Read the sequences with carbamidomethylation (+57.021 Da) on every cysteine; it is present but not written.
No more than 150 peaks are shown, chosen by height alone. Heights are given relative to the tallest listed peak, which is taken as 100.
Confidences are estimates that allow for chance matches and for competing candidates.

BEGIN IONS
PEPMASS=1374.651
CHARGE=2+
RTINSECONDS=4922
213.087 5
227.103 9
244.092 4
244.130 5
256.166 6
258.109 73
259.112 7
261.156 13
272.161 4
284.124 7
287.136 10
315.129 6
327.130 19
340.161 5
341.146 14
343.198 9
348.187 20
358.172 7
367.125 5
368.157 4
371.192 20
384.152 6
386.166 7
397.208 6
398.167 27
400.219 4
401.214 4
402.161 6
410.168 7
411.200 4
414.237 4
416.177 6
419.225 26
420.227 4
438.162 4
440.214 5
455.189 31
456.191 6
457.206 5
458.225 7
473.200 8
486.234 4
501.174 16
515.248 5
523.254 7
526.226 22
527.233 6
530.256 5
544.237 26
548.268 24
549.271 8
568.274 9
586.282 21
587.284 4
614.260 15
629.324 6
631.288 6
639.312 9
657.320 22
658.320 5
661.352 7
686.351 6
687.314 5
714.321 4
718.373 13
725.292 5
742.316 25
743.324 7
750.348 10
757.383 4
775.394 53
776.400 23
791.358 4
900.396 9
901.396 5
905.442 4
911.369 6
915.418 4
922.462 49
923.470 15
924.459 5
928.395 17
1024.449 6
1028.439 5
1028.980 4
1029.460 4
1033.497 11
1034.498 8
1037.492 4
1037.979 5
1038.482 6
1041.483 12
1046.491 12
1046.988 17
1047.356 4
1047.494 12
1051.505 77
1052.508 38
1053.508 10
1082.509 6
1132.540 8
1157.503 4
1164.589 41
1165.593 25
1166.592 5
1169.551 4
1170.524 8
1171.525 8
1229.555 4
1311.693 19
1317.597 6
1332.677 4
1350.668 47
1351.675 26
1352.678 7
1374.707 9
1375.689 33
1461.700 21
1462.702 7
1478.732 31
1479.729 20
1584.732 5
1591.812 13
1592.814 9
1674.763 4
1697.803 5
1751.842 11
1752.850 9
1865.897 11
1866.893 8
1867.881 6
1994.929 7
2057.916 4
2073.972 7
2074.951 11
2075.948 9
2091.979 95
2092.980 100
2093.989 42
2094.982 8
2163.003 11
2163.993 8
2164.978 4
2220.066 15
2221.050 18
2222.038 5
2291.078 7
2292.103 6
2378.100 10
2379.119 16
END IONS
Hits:
- DAAISAGAPENCIQWIEFGGIEASNK (secure, 99%)
Matched intensity: 72% | Bond coverage: 21 of 25 | Protein match: Aldehyde-alcohol dehydrogenase 2 (ADH2, Q24803) | Location: 161-186 | Order not fixed by the main ion series: D1-A3, A6-G7, N25-K26
Fragment assignments: {"261.156": "y2", "348.187": "y3", "419.225": "y4", "548.268": "y5", "661.352": "y6", "718.373": "y7", "775.394": "y8", "922.462": "y9", "1051.505": "y10", "1164.589": "y11", "1350.668": "y12", "1478.732": "y13", "1591.812": "y14", "1751.842": "y15", "1865.897": "y16", "1994.929": "y17", "2091.979": "y18", "1046.491": "y18^2", "2163.003": "y19", "2291.078": "y21", "2378.100": "y22", "258.109": "b3", "371.192": "b4", "458.225": "b5", "586.282": "b7", "657.320": "b8", "1697.803": "b16", "244.130": "y2-NH3", "401.214": "y4-H2O", "530.256": "y5-H2O", "757.383": "y8-H2O", "905.442": "y9-NH3", "1033.497": "y10-H2O", "1461.700": "y13-NH3", "2073.972": "y18-H2O", "2074.951": "y18-NH3", "1037.492": "y18-H2O^2", "1037.979": "y18-NH3^2", "440.214": "b5-H2O", "568.274": "b7-H2O", "639.312": "b8-H2O", "343.198": "a4", "629.324": "a8", "227.103": "internal-PE", "244.092": "internal-EN", "256.166": "internal-AAI", "272.161": "internal-AIS", "287.136": "internal-SAGA", "341.146": "internal-PEN", "402.161": "internal-EASN", "501.174": "internal-PENC", "614.260": "internal-PENCI", "742.316": "internal-PENCIQ", "259.112": "b3 13C", "420.227": "y4 13C", "549.271": "y5 13C", "587.284": "b7 13C", "658.320": "b8 13C", "743.324": "internal-PENCIQ 13C", "776.400": "y8 13C", "923.470": "y9 13C", "1034.498": "y10-H2O 13C", "1038.482": "y18-NH3^2 13C", "1046.988": "y18^2 13C", "1047.494": "y18^2 13C2", "1052.508": "y10 13C", "1053.508": "y10 13C2", "1165.593": "y11 13C", "1166.592": "y11 13C2", "1351.675": "y12 13C", "1352.678": "y12 13C2", "1462.702": "y13-NH3 13C", "1479.729": "y13 13C", "1592.814": "y14 13C", "1752.850": "y15 13C", "1866.893": "y16 13C", "1867.881": "y16 13C2", "2075.948": "y18-NH3 13C", "2092.980": "y18 13C", "2093.989": "y18 13C2", "2094.982": "y18 13C3", "2163.993": "y19 13C", "2379.119": "y22 13C"}

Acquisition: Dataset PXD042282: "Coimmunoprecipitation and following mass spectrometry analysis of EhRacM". The specimen is from Entamoeba histolytica HM-1:IMSS. Peptides were produced with trypsin as the protease. The experiment used Orbitrap Fusion Lumos as its mass spectrometer.